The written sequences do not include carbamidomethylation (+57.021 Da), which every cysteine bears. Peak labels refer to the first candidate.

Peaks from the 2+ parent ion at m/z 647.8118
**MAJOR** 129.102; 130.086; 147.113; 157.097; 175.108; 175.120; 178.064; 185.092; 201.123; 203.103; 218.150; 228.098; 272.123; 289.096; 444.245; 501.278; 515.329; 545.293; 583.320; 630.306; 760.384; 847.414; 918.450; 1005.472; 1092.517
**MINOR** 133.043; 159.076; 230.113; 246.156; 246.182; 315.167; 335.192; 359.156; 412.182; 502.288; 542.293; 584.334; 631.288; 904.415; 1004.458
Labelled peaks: y(1) +K = 147.11 | y(2) +A = 218.15 | y(4) +PE = 444.25 | y(5) +T = 545.29 | y(7) +SQ = 760.38 | y(8) +S = 847.41 | y(9) +A = 918.45 | y(11) +SS = 1092.52 | b(2) +TT = 203.10 | y(1)-H2O = 129.10 | y(1)-NH3 = 130.09 | y(2)-NH3 = 201.12 | b(2)-H2O = 185.09 | b(3)-H2O = 272.12 | b(4)-H2O = 359.16 | a(2) = 175.11 | internal SA = 159.08 | internal QT = 230.11
Best hit: TTSSASSQTPEAK, very strong
Modifications: none; Explained intensity: 57%; Backbone bonds with an ion: 8 of 12; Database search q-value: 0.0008; Residues whose order the peaks leave open: S7-Q8, P10-E11

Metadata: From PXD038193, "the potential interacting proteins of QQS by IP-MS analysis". Sample from Arabidopsis thaliana. Experimental condition: material: anthers; time: flower stage 12-15; genotype: QQS overexpression (35S:QQS-GFP); extract: anti-GFP immunoprecipitation. Cleavage enzyme: trypsin. The instrument in this experiment was LTQ; ions were fragmented by HCD.